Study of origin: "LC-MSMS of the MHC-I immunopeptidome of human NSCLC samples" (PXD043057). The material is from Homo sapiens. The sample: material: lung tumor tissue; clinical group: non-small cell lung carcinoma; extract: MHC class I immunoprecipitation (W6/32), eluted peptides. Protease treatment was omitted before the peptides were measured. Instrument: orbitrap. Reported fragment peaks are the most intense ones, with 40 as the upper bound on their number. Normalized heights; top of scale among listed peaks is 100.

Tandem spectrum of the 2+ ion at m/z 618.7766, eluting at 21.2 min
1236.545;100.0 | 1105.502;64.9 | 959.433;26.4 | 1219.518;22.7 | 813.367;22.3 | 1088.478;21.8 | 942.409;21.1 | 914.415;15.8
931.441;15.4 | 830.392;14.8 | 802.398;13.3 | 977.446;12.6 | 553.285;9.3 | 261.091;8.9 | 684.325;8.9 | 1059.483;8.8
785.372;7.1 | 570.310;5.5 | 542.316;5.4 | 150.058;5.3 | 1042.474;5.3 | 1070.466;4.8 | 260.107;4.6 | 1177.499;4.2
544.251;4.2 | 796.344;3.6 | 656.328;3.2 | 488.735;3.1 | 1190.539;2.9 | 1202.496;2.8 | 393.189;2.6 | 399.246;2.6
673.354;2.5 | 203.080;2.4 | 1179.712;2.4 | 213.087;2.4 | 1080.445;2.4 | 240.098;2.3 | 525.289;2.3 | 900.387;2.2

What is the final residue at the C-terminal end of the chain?
Residue: methionine (M).

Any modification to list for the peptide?
None.

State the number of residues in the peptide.
9 residues in total.

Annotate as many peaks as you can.
mz,ion
150.058,y1
1080.445,y8
570.310,b4
830.392,b6
959.433,b7
544.251,b8(2+)
260.107,y2-18
261.091,y2-17
553.285,b4-17
684.325,b5-17
813.367,b6-17
942.409,b7-17
1070.466,b8-17
542.316,a4
802.398,a6
931.441,a7
1236.545,prec

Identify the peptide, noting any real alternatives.
  RQREMEEQM (firm)

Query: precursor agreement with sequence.
Expected m/z 618.7766; deviation 0.0 ppm.